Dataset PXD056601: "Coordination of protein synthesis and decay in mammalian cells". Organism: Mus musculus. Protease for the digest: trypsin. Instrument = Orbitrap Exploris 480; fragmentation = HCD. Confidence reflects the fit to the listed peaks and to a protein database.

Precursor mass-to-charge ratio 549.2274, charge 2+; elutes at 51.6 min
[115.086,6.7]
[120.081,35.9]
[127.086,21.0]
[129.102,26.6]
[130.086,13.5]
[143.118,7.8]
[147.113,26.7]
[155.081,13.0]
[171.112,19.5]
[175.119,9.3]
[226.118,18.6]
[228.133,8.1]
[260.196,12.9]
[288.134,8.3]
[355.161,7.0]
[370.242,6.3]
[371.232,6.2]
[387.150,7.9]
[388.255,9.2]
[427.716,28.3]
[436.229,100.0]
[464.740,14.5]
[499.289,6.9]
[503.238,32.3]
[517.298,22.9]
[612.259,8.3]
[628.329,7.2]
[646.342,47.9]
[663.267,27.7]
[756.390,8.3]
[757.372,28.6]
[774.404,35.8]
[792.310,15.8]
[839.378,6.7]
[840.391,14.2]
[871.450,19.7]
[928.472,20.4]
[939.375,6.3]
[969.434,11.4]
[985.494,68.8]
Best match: GTFEC[Carbamidomethyl]PAC[Carbamidomethyl]R, 0.99
Mods: carbamidomethylation on C5 and carbamidomethylation on C8; Calculated mass: 1096.4430 Da; Bond coverage: 5 of 8; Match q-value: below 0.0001; Species: Mus musculus; Observed mass: 1096.440 Da
Ion assignments: 120.08 = imm. F, 175.12 = y1, 288.13 = b3-H2O, 503.24 = y4, 663.27 = y5, 792.31 = y6, 939.38 = y7